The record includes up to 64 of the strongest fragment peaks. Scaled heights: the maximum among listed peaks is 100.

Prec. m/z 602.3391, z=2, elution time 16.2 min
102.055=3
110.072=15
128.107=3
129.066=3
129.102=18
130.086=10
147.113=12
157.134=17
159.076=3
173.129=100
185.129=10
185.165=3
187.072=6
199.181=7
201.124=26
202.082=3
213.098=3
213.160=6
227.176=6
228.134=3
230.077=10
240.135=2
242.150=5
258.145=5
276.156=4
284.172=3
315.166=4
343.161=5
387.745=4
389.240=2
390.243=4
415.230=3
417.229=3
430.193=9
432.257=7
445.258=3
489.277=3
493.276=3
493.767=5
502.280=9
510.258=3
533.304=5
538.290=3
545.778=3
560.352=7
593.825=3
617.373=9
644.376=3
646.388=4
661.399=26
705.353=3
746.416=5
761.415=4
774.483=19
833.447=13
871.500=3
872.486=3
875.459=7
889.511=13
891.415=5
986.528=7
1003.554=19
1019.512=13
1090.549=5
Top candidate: SLNDITKREK [99%]
PTMs: none
Chemical formula: C50H90N16O18
Backbone bonds with an ion: 8 of 9
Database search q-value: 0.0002
Protein: ATP synthase peripheral stalk subunit OSCP, mitochondrial (Atp5po, Q9DB20)
Precursor neutral mass: 1202.664 Da
Stretches of unproven order: S1-L2
Interpreted peaks:
a(2)	173.13
y(5)	661.40
b(2)	201.12
y(8)	1003.55
y(6)	774.48
y(1)-H2O	129.10
y(7)	889.51
y(1)	147.11
int. ND	230.08
y(1)-NH3	130.09
b(4)	430.19
y(8)^2	502.28
y(3)	432.26
y(4)	560.35
y(8)-NH3	986.53
y(8)-NH3^2	493.77
int. LND	343.16
y(2)-H2O	258.15
b(3)	315.17
y(6)^2	387.75
y(2)	276.16
y(7)^2	445.26
int. LN	228.13
y(3)-NH3	415.23
imm E	102.06
y(7)-H2O	871.50
y(5)-NH3	644.38
y(8)-H2O^2	493.28
y(7)-NH3	872.49
int. ND-CO	202.08
p-NH3^2	593.83
Probably mixed in: LAGESESNLRK (2+), giving b(2) 185.13, b(3) 242.15, y(5) 617.37, y(6) 746.42, y(7) 833.45, y(9) 1019.51, y(10) 1090.55

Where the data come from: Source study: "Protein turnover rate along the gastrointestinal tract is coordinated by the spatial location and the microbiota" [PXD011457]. Sample from Mus musculus. Sample details: fraction: SAX fraction pH 11. The peptides come from proteins digested with trypsin. Fragmentation by HCD.